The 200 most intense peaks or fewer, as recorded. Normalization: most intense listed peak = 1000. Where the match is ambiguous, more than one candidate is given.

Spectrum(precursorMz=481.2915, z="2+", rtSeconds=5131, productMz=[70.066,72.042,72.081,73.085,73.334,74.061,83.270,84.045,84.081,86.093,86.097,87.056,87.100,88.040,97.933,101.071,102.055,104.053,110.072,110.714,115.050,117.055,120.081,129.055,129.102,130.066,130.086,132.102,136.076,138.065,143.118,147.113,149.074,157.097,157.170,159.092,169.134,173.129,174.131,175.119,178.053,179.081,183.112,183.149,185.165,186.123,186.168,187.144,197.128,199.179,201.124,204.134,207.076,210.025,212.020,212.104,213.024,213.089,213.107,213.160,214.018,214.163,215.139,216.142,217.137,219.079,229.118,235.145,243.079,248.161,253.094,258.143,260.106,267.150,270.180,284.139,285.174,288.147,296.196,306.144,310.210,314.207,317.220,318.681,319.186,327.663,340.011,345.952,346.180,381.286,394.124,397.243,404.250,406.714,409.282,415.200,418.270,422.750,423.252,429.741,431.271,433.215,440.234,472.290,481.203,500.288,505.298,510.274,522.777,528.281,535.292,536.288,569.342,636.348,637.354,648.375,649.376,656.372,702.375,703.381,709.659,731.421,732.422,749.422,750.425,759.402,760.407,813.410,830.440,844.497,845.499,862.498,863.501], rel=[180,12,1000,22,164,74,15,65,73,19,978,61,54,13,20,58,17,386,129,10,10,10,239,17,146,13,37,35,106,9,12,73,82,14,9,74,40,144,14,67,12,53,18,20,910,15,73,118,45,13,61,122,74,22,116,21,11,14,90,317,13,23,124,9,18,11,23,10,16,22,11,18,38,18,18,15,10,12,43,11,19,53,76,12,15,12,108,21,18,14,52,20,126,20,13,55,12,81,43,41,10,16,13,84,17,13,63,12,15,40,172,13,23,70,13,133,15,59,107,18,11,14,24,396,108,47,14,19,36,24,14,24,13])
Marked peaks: {"147.113": "y1", "204.134": "y2", "317.220": "y3", "404.250": "y4", "535.292": "y5", "648.375": "y6", "749.422": "y7", "862.498": "y8", "213.160": "b2", "314.207": "b3", "129.102": "y1-H2O", "130.086": "y1-NH3", "186.123": "y2-H2O", "844.497": "y8-H2O", "422.750": "y8-H2O^2", "296.196": "b3-H2O", "409.282": "b4-H2O", "185.165": "a2", "472.290": "prec-H2O^2", "173.129": "internal-SI-CO", "183.112": "internal-SI-H2O", "187.144": "internal-LT-CO", "197.128": "internal-LT-H2O", "201.124": "internal-SI", "215.139": "internal-LT", "219.079": "internal-MS", "258.143": "internal-SIG", "346.180": "internal-TLM", "72.081": "imm(V)", "74.061": "imm(T)", "84.081": "imm(K-NH3)", "86.097": "imm(L/I)", "104.053": "imm(M)", "73.085": "imm(V)+i", "87.100": "imm(L/I)+i", "174.131": "internal-SI-CO+i", "186.168": "a2+i", "214.163": "b2+i", "216.142": "internal-LT+i", "423.252": "y8-H2O^2+i", "649.376": "y6+i", "750.425": "y7+i", "845.499": "y8-H2O+i", "863.501": "y8+i"}
Plausible peptides:
1) VLTLMSIGK (firm)
Mods: none | Calculated mass: 960.5678 Da | Error: +0.7 ppm | Cleavages seen: 8 of 8 | From protein: Eukaryotic translation initiation factor 3 subunit M (v1g192238, A7SPX9) | Position in protein: 281-289 | Neutral mass: 960.568 Da | Order not fixed by the main ion series: none

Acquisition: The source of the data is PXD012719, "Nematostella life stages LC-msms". The sample derives from Nematostella vectensis. The digesting enzyme was trypsin. The spectra come from Q Exactive, and fragmentation was by HCD.